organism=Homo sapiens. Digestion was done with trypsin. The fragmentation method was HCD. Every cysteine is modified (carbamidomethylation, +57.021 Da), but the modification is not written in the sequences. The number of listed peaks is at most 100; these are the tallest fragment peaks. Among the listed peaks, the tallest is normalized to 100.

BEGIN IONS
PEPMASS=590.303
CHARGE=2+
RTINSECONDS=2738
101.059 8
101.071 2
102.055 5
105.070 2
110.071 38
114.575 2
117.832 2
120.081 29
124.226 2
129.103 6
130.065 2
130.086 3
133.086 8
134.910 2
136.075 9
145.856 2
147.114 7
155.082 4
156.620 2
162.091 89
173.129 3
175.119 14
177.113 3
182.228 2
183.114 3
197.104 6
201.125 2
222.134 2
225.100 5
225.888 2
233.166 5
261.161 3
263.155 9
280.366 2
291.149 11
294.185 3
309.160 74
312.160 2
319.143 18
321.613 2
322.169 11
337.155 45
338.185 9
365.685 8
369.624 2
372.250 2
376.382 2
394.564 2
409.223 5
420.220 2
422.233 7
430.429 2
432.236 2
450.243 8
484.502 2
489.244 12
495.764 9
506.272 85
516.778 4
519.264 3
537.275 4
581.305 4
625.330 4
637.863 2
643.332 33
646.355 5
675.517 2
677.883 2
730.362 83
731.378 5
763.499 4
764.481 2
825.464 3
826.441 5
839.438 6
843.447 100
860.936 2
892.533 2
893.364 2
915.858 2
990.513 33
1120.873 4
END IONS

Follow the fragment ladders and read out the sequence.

In neutral form, the 2+ precursor at m/z 590.303 has a mass of 1178.591 Da.

In the y series, reading runs from the C-terminus and begins at water plus a proton (19.018):
y1 175.119: +156.101 = R
y2 338.185: +163.066 = Y
y3 409.223: +71.038 = A
y4 506.272: +97.049 = P
y5 643.332: +137.060 = H
y6 730.362: +87.030 = S
y7 843.447: +113.085 = L/I
y8 990.513: +147.066 = F
From the last y ion to the intact peptide (MH+): 189.09 = F with the terminal +42.01

Reading the b ions from the N-terminus, with a proton (1.007) as the start:
b ion 337.155: +336.148 = a gap, left open
b ion 450.243: +113.088 = L/I
b ion 537.275: +87.032 = S

Spectrum assigned to [Acetyl]-FFLSHPAYR (calc. 1178.587 Da). The ladders do not distinguish L from I.

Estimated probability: 99%
Annotated peaks:
ion	m/z
y1+	175.119
y2+	338.185
y3+	409.223
y4+	506.272
y5+	643.332
y5++	322.169
y6+	730.362
y6++	365.685
y7+	843.447
y7++	422.233
y8+	990.513
y8++	495.764
b2+	337.155
b3+	450.243
b4+	537.275
y4-NH3+	489.244
b2-H2O+	319.143
b3-H2O+	432.236
b4-H2O+	519.264
a1+	162.091
a2+	309.160
parent-H2O++	581.305
int LS-CO	173.129
int LS-H2O	183.114
int SH-CO	197.104
int LS	201.125
int SH	225.100
int FL-CO	233.166
int FL	261.161
Imm-H	110.071
Imm-F	120.081
Imm-Y	136.075